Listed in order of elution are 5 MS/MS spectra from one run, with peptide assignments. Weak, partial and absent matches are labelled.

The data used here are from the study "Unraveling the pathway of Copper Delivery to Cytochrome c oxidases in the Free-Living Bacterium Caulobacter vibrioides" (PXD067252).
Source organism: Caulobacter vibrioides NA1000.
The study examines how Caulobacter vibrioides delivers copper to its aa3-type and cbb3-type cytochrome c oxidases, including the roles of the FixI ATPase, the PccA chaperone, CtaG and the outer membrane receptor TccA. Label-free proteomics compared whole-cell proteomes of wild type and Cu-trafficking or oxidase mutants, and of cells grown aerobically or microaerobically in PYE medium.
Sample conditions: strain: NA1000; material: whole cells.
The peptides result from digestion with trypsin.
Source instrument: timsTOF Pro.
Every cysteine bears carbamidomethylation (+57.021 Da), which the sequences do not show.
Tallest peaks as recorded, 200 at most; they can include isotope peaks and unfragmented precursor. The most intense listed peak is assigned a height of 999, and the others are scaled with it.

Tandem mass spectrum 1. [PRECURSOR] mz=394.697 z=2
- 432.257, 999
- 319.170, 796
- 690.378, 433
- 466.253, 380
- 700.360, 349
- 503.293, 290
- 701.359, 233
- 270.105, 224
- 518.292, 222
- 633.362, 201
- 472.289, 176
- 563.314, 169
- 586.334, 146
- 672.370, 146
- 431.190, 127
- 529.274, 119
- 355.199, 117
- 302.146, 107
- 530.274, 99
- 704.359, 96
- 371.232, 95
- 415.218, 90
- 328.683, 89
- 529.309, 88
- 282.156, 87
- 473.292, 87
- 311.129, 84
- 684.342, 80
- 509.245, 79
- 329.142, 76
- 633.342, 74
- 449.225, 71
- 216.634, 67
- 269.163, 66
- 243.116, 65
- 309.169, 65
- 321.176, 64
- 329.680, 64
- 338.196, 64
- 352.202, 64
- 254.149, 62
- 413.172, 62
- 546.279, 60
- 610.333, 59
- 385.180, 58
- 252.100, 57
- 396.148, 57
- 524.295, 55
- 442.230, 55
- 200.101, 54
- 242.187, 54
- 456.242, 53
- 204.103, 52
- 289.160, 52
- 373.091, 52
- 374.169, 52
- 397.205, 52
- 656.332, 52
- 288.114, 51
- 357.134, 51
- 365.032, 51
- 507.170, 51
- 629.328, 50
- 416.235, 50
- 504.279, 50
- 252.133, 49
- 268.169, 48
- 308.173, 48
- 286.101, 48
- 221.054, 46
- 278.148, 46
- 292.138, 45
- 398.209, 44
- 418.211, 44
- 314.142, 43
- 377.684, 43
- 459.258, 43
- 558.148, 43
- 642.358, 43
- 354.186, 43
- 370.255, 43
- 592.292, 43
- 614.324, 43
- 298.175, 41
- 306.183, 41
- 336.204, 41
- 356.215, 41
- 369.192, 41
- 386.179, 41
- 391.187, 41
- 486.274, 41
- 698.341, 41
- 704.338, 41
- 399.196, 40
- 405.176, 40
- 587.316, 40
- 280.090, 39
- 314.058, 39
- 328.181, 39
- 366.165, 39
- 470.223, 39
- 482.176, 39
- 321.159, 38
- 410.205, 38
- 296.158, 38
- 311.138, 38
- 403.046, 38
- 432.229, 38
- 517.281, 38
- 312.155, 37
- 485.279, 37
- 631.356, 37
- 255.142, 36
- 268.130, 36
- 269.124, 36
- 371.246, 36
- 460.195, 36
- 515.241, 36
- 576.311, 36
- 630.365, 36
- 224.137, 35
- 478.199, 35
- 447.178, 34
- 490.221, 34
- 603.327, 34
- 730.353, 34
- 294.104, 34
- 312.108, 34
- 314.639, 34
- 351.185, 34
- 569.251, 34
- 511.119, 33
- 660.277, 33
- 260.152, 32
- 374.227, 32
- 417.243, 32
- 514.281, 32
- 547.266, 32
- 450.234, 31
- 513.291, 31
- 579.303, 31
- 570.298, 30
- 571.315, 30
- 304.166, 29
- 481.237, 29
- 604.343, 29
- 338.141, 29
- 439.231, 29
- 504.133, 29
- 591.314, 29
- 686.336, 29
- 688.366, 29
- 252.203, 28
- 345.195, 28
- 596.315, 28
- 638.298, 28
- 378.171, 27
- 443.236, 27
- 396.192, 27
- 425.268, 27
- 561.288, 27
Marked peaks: 319.170: y3, 432.257: y4, 216.634: y4²⁺, 503.293: y5, 586.334: y6, 351.185: y7²⁺, 286.101: b3, 357.134: b4, 470.223: b5, 302.146: y3-NH3, 485.279: y5-H2O, 486.274: y5-NH3, 684.342: y7-NH3, 329.142: a4, 442.230: a5, 355.199: internal T(-h2o)ALS, 443.236: a5 iso1
Leading candidate: SDT(-h2o)ALSGR (confidence 70%); alternatively S(-h2o)DTALSGR (confidence 10%); alternatively SD(-h2o)TALSGR (confidence 5%)

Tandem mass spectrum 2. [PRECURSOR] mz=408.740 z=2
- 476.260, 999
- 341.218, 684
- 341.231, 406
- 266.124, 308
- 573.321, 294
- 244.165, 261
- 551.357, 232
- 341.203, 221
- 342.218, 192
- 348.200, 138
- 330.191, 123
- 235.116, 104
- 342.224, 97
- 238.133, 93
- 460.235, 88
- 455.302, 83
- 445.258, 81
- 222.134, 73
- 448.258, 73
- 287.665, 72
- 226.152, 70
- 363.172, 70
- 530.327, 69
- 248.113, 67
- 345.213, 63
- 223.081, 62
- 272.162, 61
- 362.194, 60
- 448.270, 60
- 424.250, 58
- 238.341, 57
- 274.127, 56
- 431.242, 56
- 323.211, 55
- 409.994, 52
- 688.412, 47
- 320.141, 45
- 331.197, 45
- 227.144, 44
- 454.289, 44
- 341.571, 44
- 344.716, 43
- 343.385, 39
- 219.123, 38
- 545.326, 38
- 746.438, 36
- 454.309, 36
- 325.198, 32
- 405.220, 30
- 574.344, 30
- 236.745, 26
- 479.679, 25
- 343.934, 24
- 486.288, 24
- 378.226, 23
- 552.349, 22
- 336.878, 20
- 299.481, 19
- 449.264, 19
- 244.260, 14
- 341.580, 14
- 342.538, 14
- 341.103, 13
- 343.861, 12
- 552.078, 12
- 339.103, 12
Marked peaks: 244.165: y2, 341.218: y3, 454.309: y4, 551.357: y5, 688.412: y6, 344.716: y6²⁺, 266.124: b3, 363.172: b4, 476.260: b5, 573.321: b6, 226.152: y2-H2O, 248.113: b3-H2O, 238.133: a3, 448.270: a5, 235.116: internal HP, 348.200: internal HPL, 405.220: internal GHPL, 445.258: internal HPLP
Leading candidate: AGHPLPPK (confidence 98%)

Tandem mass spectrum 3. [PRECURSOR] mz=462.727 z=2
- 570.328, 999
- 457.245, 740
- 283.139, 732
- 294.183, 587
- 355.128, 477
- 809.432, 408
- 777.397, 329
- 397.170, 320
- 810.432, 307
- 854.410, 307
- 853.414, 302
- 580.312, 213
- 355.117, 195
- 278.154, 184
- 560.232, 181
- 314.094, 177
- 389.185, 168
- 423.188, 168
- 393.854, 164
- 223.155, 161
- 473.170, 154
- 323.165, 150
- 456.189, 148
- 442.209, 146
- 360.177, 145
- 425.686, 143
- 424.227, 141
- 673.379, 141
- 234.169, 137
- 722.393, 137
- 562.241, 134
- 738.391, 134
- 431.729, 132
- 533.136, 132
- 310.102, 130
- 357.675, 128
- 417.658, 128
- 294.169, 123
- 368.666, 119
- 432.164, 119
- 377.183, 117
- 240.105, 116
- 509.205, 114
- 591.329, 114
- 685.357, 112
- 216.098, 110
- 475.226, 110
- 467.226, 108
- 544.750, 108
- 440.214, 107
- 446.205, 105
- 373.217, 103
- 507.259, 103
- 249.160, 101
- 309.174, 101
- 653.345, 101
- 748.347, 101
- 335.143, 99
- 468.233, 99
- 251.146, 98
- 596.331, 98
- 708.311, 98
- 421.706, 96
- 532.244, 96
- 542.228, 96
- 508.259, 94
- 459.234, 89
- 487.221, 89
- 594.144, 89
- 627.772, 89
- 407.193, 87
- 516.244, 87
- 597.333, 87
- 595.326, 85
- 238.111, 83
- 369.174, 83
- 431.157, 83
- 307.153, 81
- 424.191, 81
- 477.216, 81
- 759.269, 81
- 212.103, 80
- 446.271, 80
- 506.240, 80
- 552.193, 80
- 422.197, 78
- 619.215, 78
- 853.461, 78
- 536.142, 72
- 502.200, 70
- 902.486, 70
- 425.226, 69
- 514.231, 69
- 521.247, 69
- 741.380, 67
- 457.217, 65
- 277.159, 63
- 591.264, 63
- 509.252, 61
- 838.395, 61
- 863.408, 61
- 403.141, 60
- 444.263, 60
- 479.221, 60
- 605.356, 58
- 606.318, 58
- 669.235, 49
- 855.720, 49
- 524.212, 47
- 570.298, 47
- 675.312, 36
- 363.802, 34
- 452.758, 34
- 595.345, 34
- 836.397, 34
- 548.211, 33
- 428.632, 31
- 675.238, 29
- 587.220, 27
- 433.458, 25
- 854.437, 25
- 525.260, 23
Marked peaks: 294.183: y2, 457.245: y3, 570.328: y4, 685.357: y5, 853.414: y7, 355.128: b4, 277.159: y2-NH3, 440.214: y3-NH3, 738.391: y6-H2O, 836.397: y7-NH3, 212.103: a3, 397.170: internal D(-h2o)ADL, 424.227: internal LYF, 854.410: y7 iso1
Leading candidate: AD(-h2o)ADLYFK (confidence 50%); alternatively ADAD(-h2o)LYFK (confidence 30%)

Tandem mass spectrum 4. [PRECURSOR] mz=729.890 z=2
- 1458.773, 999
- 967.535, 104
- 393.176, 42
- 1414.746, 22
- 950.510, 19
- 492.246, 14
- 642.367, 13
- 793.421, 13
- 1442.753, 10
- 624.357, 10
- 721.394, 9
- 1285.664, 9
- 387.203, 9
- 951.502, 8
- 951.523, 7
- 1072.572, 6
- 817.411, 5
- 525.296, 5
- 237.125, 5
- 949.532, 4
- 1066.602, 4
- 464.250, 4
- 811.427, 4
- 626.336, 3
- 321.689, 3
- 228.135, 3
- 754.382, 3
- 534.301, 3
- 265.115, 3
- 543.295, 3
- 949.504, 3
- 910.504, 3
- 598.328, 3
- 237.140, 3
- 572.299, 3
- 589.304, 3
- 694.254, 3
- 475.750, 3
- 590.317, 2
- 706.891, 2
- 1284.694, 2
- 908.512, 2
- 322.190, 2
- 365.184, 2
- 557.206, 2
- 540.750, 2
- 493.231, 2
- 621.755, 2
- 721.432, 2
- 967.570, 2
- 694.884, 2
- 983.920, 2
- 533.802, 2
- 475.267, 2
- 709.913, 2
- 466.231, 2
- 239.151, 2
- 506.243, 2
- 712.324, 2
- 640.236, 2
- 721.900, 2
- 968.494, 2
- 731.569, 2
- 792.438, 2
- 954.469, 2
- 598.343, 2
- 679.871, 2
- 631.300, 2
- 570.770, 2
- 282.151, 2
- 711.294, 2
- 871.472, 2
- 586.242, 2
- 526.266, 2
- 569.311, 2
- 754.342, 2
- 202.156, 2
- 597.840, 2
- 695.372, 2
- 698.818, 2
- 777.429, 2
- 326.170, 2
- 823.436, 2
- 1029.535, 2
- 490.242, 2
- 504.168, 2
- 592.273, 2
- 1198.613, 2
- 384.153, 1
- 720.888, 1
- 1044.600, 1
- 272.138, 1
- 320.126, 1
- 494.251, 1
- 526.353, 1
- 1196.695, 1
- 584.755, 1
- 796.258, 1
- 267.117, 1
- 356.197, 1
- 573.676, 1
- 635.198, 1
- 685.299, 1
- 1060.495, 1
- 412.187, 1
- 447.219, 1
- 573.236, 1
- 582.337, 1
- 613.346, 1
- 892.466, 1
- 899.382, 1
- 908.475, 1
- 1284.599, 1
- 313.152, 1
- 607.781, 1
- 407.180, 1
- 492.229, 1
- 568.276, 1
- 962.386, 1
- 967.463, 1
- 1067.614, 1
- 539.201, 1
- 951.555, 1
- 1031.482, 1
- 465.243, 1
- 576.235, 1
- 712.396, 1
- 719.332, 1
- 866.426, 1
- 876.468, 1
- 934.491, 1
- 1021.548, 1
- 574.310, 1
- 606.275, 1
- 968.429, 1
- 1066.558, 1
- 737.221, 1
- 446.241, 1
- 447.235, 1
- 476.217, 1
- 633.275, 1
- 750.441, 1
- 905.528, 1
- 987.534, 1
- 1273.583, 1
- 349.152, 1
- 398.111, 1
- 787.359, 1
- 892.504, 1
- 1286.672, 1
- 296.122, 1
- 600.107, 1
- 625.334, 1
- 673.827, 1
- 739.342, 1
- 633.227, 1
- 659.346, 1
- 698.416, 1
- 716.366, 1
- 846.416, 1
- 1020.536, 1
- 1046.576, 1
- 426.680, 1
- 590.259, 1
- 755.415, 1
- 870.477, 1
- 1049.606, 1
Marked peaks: 387.203: y3, 543.295: y4, 642.367: y5, 870.477: y7, 967.535: y8, 1066.602: y9, 533.802: y9²⁺, 597.840: y10²⁺, 265.115: b2, 393.176: b3, 492.246: b4, 589.304: b5, 817.411: b7, 1072.572: b9, 272.138: y2-H2O, 525.296: y4-H2O, 526.266: y4-NH3, 624.357: y5-H2O, 625.334: y5-NH3, 754.382: y6-NH3, 949.532: y8-H2O, 950.510: y8-NH3, 475.267: y8-H2O²⁺, 475.750: y8-NH3²⁺, 237.125: a2, 365.184: a3, 464.250: a4, 720.888: parent-H2O²⁺, 1458.773: parent, 598.343: y10²⁺ iso1, 1067.614: y9 iso1
Leading candidate: TYQVPVEVRPDR (confidence 90%)

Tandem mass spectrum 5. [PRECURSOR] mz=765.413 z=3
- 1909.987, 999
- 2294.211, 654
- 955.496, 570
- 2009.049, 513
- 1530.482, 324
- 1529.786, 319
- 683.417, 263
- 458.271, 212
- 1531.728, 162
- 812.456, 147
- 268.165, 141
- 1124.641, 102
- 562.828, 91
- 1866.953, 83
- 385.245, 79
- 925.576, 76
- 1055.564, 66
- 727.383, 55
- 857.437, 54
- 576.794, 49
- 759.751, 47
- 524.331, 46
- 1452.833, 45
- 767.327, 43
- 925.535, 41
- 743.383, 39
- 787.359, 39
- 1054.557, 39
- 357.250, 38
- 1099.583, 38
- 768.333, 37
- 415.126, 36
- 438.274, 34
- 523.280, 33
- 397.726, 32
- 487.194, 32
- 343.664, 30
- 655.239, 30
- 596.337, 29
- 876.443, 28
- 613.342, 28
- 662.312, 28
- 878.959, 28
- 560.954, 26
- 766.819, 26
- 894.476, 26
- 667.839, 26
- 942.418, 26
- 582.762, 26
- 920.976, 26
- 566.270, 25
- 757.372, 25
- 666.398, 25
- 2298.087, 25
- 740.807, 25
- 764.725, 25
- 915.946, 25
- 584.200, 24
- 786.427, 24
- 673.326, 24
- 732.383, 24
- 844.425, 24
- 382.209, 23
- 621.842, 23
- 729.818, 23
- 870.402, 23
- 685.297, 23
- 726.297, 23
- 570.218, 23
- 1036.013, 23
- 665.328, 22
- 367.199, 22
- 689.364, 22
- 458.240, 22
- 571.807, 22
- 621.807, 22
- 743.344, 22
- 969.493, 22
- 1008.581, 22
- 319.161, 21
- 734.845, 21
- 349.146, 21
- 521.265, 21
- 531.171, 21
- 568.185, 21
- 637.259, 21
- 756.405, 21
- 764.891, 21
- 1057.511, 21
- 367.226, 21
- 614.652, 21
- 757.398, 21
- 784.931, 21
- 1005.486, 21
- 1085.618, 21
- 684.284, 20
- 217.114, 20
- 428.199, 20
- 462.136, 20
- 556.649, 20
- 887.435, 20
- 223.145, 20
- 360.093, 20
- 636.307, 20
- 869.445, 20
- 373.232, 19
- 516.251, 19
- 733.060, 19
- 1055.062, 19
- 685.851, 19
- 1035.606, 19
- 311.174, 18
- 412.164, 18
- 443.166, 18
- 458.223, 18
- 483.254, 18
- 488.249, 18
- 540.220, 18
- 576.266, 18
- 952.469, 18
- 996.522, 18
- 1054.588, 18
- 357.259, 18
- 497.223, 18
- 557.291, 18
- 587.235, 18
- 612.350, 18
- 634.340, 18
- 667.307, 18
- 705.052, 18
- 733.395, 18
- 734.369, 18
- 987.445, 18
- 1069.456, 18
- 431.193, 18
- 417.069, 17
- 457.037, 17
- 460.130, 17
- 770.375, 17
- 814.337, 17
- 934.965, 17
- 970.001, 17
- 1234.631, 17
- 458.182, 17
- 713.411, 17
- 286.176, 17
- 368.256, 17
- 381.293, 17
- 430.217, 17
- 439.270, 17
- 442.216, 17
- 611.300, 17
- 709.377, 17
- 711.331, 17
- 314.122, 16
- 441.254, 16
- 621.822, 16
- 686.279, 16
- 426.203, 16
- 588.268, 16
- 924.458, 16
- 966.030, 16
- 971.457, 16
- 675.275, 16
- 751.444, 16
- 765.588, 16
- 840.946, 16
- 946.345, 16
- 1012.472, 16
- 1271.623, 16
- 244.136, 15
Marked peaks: 458.271: y4, 683.417: y6, 812.456: y7, 925.535: y8, 1124.641: y10, 562.828: y10²⁺, 1452.833: y14, 1909.987: y19, 955.496: y19²⁺, 2009.049: y20, 1054.557: y21²⁺, 732.383: y22³⁺, 286.176: b3, 385.245: b4, 596.337: b7, 727.383: b8, 1057.511: b12, 244.136: y2-H2O, 441.254: y4-NH3, 666.398: y6-NH3, 397.726: y7-H2O²⁺, 1035.606: y9-H2O, 840.946: y16-H2O²⁺, 869.445: y17-H2O²⁺, 996.522: y20-NH3²⁺, 268.165: b3-H2O, 438.274: b5-H2O, 709.377: b8-H2O, 952.469: b11-H2O, 357.250: a4, 2294.211: parent, 311.174: internal VAT(-h2o)G, 1055.062: y21²⁺ iso1
Leading candidate: VSVVAT(-h2o)GMDGASIAQIEPKPVSR (confidence 60%); alternatively VSVVATGMD(-h2o)GASIAQIEPKPVSR (confidence 20%)